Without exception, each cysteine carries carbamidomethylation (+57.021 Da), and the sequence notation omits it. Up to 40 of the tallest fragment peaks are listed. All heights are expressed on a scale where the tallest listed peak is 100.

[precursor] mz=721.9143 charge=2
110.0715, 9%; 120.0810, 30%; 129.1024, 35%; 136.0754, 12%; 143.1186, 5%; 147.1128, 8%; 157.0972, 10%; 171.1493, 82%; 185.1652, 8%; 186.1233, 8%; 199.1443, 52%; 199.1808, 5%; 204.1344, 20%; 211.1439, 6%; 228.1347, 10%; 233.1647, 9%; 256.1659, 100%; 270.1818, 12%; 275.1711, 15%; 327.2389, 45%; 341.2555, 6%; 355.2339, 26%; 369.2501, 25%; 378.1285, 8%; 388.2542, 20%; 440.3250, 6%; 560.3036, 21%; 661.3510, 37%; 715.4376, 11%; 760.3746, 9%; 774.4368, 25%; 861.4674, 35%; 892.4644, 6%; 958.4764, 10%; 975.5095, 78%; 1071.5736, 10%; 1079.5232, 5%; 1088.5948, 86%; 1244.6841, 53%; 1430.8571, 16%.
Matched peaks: y1 +K (147.11), y2 +G (204.13), y3 +A (275.17), y4 +L (388.25), y6 +GD (560.30), y7 +T (661.35), y8 +L (774.44), y9 +S (861.47), y10 +N (975.51), y11 +L (1088.59), y13 +GV (1244.68), b2 +VV (199.14), b3 +G (256.17), b4 +V (355.23), y1-H2O (129.10), y2-H2O (186.12), y10-NH3 (958.48), y11-NH3 (1071.57), a2 (171.15), a4 (327.24), internal VG (157.10), internal LN (228.13), internal GVL (270.18), internal VGVL (369.25)
Peptide: VVGVLNSLTGDLAGK, probability 99%
Elemental formula: C63H111N17O21; Monoisotopic mass: 1441.8140 Da; Explained intensity: 85%; Bonds covered: 12 of 14; Stretches of unproven order: G10-D11

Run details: The analysed material came from Nematostella vectensis. Enzymatic digestion was performed using trypsin. Data acquired on Q Exactive. Fragment m/z values are singly charged equivalents where a charge could be assigned, and as recorded otherwise.